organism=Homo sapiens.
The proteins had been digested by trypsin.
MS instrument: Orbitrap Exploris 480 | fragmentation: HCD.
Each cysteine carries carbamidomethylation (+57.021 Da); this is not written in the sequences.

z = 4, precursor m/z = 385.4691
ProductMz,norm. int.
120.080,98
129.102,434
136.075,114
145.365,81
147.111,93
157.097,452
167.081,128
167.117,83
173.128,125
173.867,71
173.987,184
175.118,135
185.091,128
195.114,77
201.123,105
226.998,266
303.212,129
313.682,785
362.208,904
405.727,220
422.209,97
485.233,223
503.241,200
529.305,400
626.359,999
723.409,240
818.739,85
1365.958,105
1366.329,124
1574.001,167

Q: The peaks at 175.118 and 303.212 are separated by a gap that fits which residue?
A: Taking the difference yields 128.094, in agreement with lysine (K), residue mass 128.095.

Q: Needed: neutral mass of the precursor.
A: First m/z − 1.00728, then × 4: 1537.847 Da.

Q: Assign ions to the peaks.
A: 175.12 y(1) +R, 303.21 y(2) +K, 529.31 y(4) +PE, 626.36 y(5) +P, 313.68 y(5)++, 723.41 y(6) +P, 362.21 y(6)++, 405.73 y(7)++ +S, 503.24 b(5), 485.23 b(5)-H2O, 157.10 internal SP-CO, 167.08 internal SP-H2O, 173.13 internal LS-CO, 185.09 internal SP, 201.12 internal LS

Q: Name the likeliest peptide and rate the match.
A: GKSETILSPPPEKR
Estimated confidence: very strong, 99%

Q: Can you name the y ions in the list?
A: y1, y2, y4, y5, y6 and y7.

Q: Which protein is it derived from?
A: Core histone macro-H2A.2 (MACROH2A2, Q9P0M6), residues 122 to 135.

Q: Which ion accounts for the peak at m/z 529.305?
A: The peak at m/z 529.305 is assigned to y(4), which represents the last 4 residues (PEKR), charge 1+.

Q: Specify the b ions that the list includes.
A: b5.